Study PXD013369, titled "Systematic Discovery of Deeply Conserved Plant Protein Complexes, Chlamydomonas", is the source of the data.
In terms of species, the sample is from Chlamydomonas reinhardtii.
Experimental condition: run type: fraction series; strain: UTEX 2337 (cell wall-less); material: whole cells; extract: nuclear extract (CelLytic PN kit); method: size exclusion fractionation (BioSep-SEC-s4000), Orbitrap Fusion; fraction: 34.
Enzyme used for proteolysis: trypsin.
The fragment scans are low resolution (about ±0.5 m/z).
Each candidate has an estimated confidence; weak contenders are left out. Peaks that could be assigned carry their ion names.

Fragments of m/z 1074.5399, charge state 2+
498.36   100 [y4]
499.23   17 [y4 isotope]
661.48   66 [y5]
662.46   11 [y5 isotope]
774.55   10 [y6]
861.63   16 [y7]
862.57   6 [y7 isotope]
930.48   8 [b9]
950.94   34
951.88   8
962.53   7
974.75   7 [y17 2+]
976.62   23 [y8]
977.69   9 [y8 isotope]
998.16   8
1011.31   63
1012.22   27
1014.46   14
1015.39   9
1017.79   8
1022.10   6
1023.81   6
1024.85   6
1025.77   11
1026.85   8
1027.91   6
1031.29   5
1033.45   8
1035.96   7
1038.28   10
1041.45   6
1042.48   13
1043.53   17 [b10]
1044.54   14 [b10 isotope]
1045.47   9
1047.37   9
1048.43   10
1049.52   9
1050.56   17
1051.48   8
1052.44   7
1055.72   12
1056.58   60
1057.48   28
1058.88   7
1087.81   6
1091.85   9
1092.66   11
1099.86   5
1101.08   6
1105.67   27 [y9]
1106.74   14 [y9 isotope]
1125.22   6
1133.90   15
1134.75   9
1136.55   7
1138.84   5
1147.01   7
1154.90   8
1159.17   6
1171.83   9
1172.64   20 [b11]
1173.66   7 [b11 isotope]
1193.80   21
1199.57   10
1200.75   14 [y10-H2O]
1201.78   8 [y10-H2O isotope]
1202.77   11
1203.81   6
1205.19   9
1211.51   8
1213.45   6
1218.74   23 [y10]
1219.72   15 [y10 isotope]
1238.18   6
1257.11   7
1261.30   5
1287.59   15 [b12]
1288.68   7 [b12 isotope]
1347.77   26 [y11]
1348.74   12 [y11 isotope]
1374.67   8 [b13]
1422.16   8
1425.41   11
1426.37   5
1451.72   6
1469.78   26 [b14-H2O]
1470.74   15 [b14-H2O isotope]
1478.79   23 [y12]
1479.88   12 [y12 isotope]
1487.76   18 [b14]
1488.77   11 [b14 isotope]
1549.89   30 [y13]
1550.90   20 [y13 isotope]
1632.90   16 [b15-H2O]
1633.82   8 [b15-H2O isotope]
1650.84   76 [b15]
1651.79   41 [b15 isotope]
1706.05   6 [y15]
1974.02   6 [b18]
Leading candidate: EALEGVAMELEDSLYPLLR
Estimated probability: 0.99
Modified residues: none; Share of listed intensity explained: 54%; Bonds covered: 13 of 18; Precursor neutral mass: 2147.065 Da; Stretches of unproven order: E1-A2, L3-E4, G5-V6, P16-L18